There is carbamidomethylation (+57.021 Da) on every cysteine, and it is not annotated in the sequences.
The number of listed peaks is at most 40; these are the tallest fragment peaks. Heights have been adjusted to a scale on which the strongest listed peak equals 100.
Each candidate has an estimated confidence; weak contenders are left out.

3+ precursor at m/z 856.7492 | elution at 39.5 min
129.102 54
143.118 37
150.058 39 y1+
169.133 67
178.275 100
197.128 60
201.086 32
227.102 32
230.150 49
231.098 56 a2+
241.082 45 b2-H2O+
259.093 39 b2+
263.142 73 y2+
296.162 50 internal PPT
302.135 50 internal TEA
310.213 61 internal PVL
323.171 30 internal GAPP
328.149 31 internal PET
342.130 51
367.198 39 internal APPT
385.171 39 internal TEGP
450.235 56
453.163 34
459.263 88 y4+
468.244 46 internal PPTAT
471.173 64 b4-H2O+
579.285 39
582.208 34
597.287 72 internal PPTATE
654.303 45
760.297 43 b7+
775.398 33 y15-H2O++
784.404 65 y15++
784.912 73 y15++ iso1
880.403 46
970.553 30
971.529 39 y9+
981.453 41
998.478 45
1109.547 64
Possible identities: {"EEETEAAIGAPPTATEGPETKPVLM": "very likely"}
Modified residues: none; Elemental formula: C110H178N26O42S; Error: -2.1 ppm; Bonds covered: 7 of 24; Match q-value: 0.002; Protein's organism: Homo sapiens; Neutral mass: 2567.226 Da; Order taken from the database: E3-A7, I8-A10, P11-E16, G17-K21, P22-V23

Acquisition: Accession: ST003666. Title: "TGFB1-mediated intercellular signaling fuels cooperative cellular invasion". Species sampled: Homo sapiens. Experimental condition: material: conditioned medium; strain: leader subpopulation. The proteins were cleaved with trypsin. Setup: Thermo Orbitrap Fusion Lumos Tribrid, HCD.